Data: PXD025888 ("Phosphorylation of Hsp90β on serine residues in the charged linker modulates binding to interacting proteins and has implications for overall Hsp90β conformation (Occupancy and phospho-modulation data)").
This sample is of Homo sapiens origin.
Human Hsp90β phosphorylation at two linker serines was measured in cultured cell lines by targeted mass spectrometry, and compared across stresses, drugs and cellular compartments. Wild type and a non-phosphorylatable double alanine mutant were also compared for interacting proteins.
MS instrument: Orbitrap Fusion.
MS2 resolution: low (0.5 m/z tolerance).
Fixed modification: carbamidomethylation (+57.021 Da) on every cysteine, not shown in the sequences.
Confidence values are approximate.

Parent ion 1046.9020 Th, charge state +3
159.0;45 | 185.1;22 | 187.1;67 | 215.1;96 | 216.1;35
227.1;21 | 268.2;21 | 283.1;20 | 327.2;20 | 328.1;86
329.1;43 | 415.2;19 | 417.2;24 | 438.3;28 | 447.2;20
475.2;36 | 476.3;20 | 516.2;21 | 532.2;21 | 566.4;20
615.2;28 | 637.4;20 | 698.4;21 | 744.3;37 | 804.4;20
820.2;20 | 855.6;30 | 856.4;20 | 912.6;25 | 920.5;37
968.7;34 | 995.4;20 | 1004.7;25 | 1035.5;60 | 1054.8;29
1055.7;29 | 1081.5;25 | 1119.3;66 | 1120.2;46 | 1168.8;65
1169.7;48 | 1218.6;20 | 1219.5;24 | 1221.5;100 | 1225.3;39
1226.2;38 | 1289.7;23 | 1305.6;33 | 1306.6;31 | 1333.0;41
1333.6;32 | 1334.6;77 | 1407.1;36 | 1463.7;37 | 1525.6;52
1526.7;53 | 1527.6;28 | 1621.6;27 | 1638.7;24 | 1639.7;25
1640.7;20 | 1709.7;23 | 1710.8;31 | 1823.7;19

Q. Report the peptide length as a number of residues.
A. Peptide length = 30 residues.

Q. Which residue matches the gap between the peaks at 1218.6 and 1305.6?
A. The gap comes to 87.0. The residue that fits is serine (S), residue mass 87.0.

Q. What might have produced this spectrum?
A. DVLFSQLVETALLALGYSHSSAAQAQGIIK[Label:13C(6)15N(2)] - very strong, 99%

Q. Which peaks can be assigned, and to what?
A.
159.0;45 [unknown] | 185.1;22 [unknown] | 187.1;67 [a2] | 215.1;96 [b2] | 216.1;35 [unknown]
227.1;21 [unknown] | 268.2;21 [y2] | 283.1;20 [unknown] | 327.2;20 [unknown] | 328.1;86 [b3]
329.1;43 [unknown] | 415.2;19 [unknown] | 417.2;24 [unknown] | 438.3;28 [y4] | 447.2;20 [a4]
475.2;36 [b4] | 476.3;20 [unknown] | 516.2;21 [b9++] | 532.2;21 [unknown] | 566.4;20 [y5]
615.2;28 [unknown] | 637.4;20 [y6] | 698.4;21 [unknown] | 744.3;37 [unknown] | 804.4;20 [unknown]
820.2;20 [y16++] | 855.6;30 [y17++] | 856.4;20 [unknown] | 912.6;25 [unknown] | 920.5;37 [unknown]
968.7;34 [y19++] | 995.4;20 [unknown] | 1004.7;25 [unknown] | 1035.5;60 [unknown] | 1054.8;29 [y21++]
1055.7;29 [unknown] | 1081.5;25 [y11] | 1119.3;66 [y22++] | 1120.2;46 [unknown] | 1168.8;65 [y23++]
1169.7;48 [unknown] | 1218.6;20 [y12] | 1219.5;24 [unknown] | 1221.5;100 [unknown] | 1225.3;39 [y24++]
1226.2;38 [unknown] | 1289.7;23 [y25++] | 1305.6;33 [y13] | 1306.6;31 [y13 M+1] | 1333.0;41 [y26++]
1333.6;32 [unknown] | 1334.6;77 [unknown] | 1407.1;36 [unknown] | 1463.7;37 [unknown] | 1525.6;52 [y15]
1526.7;53 [y15 M+1] | 1527.6;28 [unknown] | 1621.6;27 [unknown] | 1638.7;24 [y16] | 1639.7;25 [y16 M+1]
1640.7;20 [unknown] | 1709.7;23 [y17] | 1710.8;31 [unknown] | 1823.7;19 [unknown]

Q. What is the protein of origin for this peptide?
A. DNA-binding protein SATB2 (SATB2, Q9UPW6), residues 90 to 119.